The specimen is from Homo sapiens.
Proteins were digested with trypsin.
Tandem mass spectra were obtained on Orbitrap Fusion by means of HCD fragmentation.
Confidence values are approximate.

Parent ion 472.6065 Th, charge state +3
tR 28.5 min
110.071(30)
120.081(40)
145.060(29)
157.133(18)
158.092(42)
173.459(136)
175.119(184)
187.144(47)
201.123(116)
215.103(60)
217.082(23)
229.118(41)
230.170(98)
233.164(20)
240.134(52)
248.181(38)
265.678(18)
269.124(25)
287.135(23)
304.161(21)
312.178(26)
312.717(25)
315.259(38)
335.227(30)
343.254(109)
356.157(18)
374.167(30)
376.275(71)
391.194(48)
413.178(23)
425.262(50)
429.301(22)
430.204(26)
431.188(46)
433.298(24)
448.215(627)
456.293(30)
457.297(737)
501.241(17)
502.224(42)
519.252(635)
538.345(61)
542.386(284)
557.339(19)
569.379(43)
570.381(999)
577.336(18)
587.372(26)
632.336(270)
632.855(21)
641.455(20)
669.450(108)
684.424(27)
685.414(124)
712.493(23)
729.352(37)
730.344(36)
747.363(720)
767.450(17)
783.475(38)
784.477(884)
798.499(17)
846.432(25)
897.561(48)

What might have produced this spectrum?
[TMT6plex]-INLVDLAGSER
How sure: good
Close rivals: [TMT6plex]-LNLVDLAGSER, speculative

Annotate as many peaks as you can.
175.119: y1; 304.161: y2; 391.194: y3; 448.215: y4; 519.252: y5; 632.336: y6; 747.363: y7; 846.432: y8; 343.254: b1; 457.297: b2; 570.381: b3; 669.450: b4; 784.477: b5; 897.561: b6; 158.092: y1-NH3; 287.135: y2-NH3; 374.167: y3-NH3; 430.204: y4-H2O; 431.188: y4-NH3; 501.241: y5-H2O; 502.224: y5-NH3; 729.352: y7-H2O; 767.450: b5-NH3; 315.259: a1; 429.301: a2; 542.386: a3; 641.455: a4; 145.060: int GS; 201.123: int DL-CO; 215.103: int VD; 217.082: int SE; 229.118: int DL; 230.170: whole tag

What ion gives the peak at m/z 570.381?
The peak at m/z 570.381 is assigned to b3, which represents the first 3 residues (INL), charge 1+.